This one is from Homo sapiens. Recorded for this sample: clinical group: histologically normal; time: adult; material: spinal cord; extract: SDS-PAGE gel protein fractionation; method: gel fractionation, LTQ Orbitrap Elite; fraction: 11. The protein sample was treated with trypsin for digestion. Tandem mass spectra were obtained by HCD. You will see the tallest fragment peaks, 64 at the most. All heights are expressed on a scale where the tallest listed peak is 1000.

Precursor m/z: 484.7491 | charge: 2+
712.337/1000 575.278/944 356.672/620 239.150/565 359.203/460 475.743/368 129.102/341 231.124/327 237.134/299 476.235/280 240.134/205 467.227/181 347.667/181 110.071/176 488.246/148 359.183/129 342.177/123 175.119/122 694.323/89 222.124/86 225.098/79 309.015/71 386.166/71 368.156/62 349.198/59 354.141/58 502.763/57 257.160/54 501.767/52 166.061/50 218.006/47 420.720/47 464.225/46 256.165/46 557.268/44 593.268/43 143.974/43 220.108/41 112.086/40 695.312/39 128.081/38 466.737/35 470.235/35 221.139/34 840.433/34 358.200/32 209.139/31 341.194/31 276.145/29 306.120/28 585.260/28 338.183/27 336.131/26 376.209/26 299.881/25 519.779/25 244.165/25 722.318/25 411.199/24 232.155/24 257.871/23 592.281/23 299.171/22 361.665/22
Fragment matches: {"y1 +R": 175.119, "y3 +PS": 359.203, "y4 +E": 488.246, "y5 +S": 575.278, "y6 +H": 712.337, "y6++": 356.672, "y7 +K": 840.433, "y7++": 420.720, "b2 +QK": 257.160, "y3-H2O": 341.194, "y3-NH3": 342.177, "y4-H2O": 470.235, "y5-H2O": 557.268, "y6-H2O": 694.323, "y6-NH3": 695.312, "y6-H2O++": 347.667, "b2-H2O": 239.150, "b2-NH3": 240.134, "b3-H2O": 376.209, "b4-NH3": 464.225, "b5-H2O": 592.281, "b5-NH3": 593.268, "p-H2O++": 475.743, "p-NH3++": 476.235, "int(HS)": 225.098, "int(HSE-H2O)": 336.131, "int(HSE)": 354.141, "imm. H": 110.071, "imm. R-NH3": 112.086}
Top candidate: QKHSEPSR, probability 99%
Molecular formula: C39H65N15O14
Precursor mass error: +0.1 ppm
Share of listed intensity explained: 71%
Bond coverage: 6 of 7
Source protein: Neurofilament light polypeptide (NEFL, P07196)
Neutral mass: 967.484 Da